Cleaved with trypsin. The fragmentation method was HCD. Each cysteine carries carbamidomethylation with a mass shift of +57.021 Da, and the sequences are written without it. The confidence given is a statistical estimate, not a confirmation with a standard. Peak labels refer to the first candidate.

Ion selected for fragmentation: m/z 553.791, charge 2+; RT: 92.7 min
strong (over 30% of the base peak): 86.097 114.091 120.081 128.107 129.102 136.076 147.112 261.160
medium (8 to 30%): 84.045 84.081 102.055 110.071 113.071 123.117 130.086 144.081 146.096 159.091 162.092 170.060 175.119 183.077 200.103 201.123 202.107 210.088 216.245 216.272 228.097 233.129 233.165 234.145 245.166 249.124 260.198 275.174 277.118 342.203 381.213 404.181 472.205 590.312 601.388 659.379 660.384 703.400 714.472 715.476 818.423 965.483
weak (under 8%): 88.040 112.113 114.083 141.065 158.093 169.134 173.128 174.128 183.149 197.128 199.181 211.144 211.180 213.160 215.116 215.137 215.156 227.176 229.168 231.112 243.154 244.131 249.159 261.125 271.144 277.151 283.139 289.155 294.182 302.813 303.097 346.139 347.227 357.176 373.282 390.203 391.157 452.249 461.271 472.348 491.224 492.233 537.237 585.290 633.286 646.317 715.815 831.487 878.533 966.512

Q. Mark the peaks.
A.
| m/z | ion |
|---|---|
| 147.112 | y1 |
| 234.145 | y2 |
| 347.227 | y3 |
| 461.271 | y4 |
| 590.312 | y5 |
| 703.400 | y6 |
| 818.423 | y7 |
| 965.483 | y8 |
| 289.155 | b2 |
| 404.181 | b3 |
| 646.317 | b5 |
| 129.102 | y1-H2O |
| 130.086 | y1-NH3 |
| 271.144 | b2-H2O |
| 114.091 | a1 |
| 261.160 | a2 |
| 357.176 | internal-LEN |
| 472.205 | internal-DLEN |
| 84.045 | Imm-E-H2O |
| 84.081 | Imm-K-NH3 |
| 86.097 | Imm-L/I |
| 88.040 | Imm-D |
| 102.055 | Imm-E |
| 120.081 | Imm-F |

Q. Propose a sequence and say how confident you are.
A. (+42.01)-VFDLENLSK
Estimated confidence: highly likely, 90%

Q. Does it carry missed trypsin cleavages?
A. Zero.

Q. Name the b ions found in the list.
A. b2, b3 and b5.

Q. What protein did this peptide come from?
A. Aspartoacylase (Aspa, Q8R3P0), residues 71 to 79.

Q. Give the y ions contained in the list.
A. y1, y2, y3, y4, y5, y6, y7 and y8.